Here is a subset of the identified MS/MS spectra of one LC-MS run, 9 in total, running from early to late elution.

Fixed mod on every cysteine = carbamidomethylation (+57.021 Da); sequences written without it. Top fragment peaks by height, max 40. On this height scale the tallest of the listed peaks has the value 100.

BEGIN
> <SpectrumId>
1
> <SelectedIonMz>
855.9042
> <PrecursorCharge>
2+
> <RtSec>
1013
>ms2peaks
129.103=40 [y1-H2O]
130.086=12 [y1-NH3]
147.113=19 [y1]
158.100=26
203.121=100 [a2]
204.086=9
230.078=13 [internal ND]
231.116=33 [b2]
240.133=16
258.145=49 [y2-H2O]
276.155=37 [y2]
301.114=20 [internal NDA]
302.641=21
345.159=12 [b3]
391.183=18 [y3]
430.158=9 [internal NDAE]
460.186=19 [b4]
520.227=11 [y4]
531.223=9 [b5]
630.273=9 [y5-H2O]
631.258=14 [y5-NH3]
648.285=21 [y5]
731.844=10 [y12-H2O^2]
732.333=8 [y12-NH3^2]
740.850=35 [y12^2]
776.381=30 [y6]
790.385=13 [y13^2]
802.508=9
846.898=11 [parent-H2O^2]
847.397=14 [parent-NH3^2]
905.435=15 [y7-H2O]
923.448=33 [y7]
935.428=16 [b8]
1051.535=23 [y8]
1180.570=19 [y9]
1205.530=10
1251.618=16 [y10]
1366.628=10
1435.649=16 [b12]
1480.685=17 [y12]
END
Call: MVNDAEKFKQEDEK
Confidence: secure
Elemental formula: C72H115N19O27S
Error: +0.5 ppm
Measured neutral mass: 1709.794 Da

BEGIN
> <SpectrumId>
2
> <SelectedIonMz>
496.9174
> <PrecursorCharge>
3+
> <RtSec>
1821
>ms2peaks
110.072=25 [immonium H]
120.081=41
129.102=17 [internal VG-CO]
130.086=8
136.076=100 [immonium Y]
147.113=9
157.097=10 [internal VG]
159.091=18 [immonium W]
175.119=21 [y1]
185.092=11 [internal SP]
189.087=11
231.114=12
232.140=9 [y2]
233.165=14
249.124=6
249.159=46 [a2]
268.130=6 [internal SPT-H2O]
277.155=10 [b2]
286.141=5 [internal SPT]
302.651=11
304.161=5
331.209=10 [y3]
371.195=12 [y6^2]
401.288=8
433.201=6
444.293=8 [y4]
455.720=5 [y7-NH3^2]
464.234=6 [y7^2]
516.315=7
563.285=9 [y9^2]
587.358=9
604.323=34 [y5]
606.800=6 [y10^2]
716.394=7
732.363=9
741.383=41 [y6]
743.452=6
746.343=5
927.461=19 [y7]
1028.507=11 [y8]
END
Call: LYSPTWHCIVGR
Confidence: secure
Elemental formula: C68H101N19O17S
Error: -2.7 ppm
Measured neutral mass: 1487.730 Da

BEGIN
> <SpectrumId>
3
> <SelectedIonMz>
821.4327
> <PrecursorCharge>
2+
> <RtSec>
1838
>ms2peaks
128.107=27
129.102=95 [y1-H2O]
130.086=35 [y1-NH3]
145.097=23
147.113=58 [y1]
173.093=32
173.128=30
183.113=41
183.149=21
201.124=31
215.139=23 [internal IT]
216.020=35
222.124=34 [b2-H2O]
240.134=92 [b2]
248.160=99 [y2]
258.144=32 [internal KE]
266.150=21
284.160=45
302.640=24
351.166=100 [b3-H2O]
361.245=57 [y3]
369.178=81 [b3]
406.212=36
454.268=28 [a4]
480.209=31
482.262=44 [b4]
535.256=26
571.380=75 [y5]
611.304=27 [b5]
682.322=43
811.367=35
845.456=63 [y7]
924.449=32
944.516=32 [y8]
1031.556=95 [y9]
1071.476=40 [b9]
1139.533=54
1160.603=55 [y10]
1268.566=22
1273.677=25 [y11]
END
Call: [-17.0265]-QKELESVCNPIITK
Confidence: secure
Elemental formula: C71H120N18O24S
Error: +3.9 ppm
Measured neutral mass: 1640.851 Da
Apparently also in the isolation window: VTTAESQLEFEMQK [z=2] - b2 201.124, y3 406.212, y4 535.256, y5 682.322, y6 811.367, y7 924.449, y9 1139.533

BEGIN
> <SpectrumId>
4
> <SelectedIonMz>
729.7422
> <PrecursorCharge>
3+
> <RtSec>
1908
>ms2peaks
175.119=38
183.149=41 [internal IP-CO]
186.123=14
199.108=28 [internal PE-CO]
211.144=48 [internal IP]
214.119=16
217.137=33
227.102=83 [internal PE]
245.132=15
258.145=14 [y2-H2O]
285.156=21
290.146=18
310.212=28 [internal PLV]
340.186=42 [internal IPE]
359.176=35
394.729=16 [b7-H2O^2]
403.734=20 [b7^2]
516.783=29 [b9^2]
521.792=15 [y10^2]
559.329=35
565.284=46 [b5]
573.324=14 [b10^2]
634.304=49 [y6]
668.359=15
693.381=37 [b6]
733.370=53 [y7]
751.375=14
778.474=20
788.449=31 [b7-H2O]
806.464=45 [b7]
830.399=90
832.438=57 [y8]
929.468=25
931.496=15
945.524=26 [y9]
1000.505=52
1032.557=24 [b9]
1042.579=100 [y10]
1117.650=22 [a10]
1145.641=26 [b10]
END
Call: GHRVDKIPELPLVVSGDVEK
Confidence: probable
Elemental formula: C97H163N27O30
Error: -0.5 ppm
Measured neutral mass: 2186.205 Da
Apparently also in the isolation window: MINVAVPNTIDDR [z=2] - y1 175.119, b2 245.132, y2 290.146, b3 359.176, y7 830.399, y8 929.468, y9 1000.505

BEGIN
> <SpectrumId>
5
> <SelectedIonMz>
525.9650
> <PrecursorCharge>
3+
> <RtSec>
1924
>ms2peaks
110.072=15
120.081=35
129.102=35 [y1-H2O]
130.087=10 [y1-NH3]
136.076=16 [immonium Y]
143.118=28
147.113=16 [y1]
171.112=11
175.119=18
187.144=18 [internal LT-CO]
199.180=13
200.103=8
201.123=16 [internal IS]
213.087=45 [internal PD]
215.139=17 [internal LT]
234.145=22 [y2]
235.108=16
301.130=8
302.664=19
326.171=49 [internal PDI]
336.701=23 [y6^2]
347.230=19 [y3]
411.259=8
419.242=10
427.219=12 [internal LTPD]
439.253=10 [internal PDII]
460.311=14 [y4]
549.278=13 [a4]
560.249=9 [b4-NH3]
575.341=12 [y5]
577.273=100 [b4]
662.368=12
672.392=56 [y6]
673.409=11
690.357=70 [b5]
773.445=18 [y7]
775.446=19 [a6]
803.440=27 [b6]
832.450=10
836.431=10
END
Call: QRYEILTPDIISK
Confidence: secure
Elemental formula: C71H118N18O22
Error: +4.0 ppm
Measured neutral mass: 1574.873 Da

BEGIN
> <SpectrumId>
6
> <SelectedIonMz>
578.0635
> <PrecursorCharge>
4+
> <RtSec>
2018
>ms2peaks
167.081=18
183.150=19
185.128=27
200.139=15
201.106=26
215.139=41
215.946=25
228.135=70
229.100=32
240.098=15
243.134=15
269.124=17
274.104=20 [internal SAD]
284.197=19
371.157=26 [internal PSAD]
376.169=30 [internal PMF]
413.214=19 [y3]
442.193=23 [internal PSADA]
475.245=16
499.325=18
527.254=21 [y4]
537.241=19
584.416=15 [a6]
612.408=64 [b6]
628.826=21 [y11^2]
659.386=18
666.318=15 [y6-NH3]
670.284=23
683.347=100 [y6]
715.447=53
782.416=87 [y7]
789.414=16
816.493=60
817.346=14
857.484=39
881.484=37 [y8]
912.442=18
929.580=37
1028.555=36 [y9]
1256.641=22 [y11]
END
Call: KVIISAPSADAPMFVVGVNHEK
Confidence: probable
Elemental formula: C104H169N27O30S
Error: -0.0 ppm
Measured neutral mass: 2308.225 Da

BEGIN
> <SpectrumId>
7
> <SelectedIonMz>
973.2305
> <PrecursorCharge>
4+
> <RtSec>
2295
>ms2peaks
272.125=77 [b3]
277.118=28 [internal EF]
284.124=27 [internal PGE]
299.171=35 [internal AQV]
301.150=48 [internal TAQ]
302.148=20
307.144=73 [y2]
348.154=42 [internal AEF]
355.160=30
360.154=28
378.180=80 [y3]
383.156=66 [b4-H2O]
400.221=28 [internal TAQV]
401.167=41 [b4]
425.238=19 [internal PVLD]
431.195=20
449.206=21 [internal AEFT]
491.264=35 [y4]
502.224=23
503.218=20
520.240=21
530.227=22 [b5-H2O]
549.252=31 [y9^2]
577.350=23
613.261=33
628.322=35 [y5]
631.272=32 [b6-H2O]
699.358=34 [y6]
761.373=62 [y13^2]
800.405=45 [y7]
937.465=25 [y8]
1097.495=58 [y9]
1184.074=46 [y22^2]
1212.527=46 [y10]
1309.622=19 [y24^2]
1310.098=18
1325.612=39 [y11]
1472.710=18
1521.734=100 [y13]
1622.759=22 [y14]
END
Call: EAAEFTAQVIVLNHPGEIGAGYTPVLDCHTAHIACK
Confidence: probable
Elemental formula: C171H265N47O53S2
Error: +0.0 ppm
Measured neutral mass: 3888.893 Da

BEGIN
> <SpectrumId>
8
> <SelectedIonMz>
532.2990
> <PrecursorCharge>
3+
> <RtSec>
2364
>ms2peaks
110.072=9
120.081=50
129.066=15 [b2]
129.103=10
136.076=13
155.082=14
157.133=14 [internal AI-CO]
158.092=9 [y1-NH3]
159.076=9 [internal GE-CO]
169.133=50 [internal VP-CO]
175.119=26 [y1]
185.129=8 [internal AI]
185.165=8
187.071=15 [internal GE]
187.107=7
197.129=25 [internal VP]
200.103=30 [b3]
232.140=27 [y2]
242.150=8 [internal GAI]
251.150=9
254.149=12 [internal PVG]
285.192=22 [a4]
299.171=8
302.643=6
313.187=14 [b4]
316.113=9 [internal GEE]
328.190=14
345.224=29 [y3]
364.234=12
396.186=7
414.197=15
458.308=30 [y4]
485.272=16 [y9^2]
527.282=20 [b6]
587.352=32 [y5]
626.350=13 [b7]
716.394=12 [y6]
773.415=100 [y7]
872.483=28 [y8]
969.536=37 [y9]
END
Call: AGAIVDVPVGEELLGR
Confidence: secure
Elemental formula: C70H119N19O23
Error: +1.6 ppm
Measured neutral mass: 1593.875 Da

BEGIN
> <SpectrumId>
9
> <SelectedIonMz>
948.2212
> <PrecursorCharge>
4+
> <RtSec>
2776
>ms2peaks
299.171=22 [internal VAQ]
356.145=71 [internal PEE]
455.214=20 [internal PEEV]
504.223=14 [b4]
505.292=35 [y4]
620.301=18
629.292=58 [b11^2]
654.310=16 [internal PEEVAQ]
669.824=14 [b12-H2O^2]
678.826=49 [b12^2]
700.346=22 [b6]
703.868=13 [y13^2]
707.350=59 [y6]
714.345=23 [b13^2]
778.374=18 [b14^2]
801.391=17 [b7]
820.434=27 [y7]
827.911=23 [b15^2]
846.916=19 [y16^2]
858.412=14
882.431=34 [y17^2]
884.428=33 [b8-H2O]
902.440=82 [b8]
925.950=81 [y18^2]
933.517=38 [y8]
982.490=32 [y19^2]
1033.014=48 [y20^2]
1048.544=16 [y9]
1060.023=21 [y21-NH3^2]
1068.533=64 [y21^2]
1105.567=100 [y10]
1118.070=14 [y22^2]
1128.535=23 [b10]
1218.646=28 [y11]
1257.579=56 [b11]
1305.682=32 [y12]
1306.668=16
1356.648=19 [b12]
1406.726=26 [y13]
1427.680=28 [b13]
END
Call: EMSRPVTTPEEVAQVATISANGDTSIGDLISDAMKR
Confidence: secure
Elemental formula: C157H265N45O59S2
Error: -0.1 ppm
Measured neutral mass: 3788.856 Da

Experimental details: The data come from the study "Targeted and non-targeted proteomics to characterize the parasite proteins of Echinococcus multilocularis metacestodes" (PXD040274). Material from Echinococcus multilocularis was analysed. The study characterises the proteome of in vitro grown Echinococcus multilocularis metacestodes, comparing vesicle tissue, vesicle fluid and conditioned culture medium, plus vesicle fluid from infected mice, and uses targeted proteomics to follow uptake of HA-tagged antigen B subunits. Conditions of this sample: material: metacestode vesicle tissue; method: nanoLC C18, Q Exactive, data-dependent label-free. The digestion used trypsin. Which fragmentation method? HCD.